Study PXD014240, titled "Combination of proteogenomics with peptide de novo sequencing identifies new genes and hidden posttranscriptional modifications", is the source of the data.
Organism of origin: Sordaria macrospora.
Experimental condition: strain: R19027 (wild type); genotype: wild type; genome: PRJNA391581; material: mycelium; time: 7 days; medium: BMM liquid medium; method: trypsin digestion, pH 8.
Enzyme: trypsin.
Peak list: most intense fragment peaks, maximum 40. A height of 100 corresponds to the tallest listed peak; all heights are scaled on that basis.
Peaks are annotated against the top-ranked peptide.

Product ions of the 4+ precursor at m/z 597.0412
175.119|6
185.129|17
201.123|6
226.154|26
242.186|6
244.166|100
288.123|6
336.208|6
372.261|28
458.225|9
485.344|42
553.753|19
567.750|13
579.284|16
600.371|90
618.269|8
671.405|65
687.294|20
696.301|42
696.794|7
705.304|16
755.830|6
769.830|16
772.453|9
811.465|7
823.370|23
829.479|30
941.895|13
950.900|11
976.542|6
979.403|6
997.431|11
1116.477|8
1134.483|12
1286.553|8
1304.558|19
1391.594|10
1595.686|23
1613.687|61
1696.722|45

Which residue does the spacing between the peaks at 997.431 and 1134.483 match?
Spacing 137.052 -> histidine (H), residue mass 137.059.

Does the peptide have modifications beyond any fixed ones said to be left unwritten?
No, none.

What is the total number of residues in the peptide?
22 residues long.

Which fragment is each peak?
244.166: y2 +PK | 372.261: y3 +K | 485.344: y4 +I | 600.371: y5 +D | 671.405: y6 +A | 336.208: y6²⁺ | 772.453: y7 +T | 829.479: y8 +G | 976.542: y9 +F | 579.284: y21⁴⁺ | 185.129: b2 +AL | 823.370: b7 | 997.431: b9 +SS | 1134.483: b10 +H | 567.750: b10²⁺ | 618.269: b11²⁺ +T | 705.304: b13²⁺ +SS | 1613.687: b15 +FG | 950.900: b18²⁺ +TAD | 226.154: y2-H2O | 811.465: y8-H2O | 1116.477: b10-H2O | 1304.558: b12-H2O | 1391.594: b13-H2O | 696.301: b13-H2O²⁺ | 696.794: b13-NH3²⁺ | 769.830: b14-H2O²⁺ | 1595.686: b15-H2O | 1696.722: b16-H2O | 941.895: b18-H2O²⁺ | 242.186: internal IK

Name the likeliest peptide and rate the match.
ALDDRHDSSHTSSFGTADIKPK - almost certain, 99%